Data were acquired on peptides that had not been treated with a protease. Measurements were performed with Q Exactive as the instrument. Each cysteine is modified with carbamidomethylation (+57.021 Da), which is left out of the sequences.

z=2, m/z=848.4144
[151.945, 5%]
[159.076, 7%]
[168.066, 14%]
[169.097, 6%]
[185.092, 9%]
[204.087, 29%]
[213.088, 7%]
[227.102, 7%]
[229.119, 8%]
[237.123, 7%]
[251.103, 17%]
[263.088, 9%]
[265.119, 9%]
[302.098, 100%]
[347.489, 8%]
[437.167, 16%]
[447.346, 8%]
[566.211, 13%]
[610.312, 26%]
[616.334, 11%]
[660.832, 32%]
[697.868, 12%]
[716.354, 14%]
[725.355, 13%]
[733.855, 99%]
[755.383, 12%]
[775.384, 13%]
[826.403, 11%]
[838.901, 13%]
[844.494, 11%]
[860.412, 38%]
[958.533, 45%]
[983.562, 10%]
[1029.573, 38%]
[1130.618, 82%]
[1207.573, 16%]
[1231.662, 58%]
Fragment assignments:
- 159.08: a2
- 229.12: internal ID
- 237.12: internal YT-28
- 263.09: y2
- 265.12: internal YT
- 302.10: b3
- 566.21: b5
- 616.33: y11^2+
- 660.83: b12^2+
- 697.87: y12^2+
- 755.38: y13^2+
- 844.49: y7
- 958.53: y8
- 1029.57: y9
- 1130.62: y10
- 1207.57: b11
- 1231.66: y11
Suggested sequence: ADDYTTANARKLIDE [99%]
Modifications: none | Calculated monoisotopic mass: 1694.8111 Da | Cleavages seen: 10 of 14 | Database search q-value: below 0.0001 | Source protein: Protein XRP2 (Rp2, Q9EPK2) | Protein positions: 239-253 | Protein's organism: Mus musculus | Neutral mass: 1694.814 Da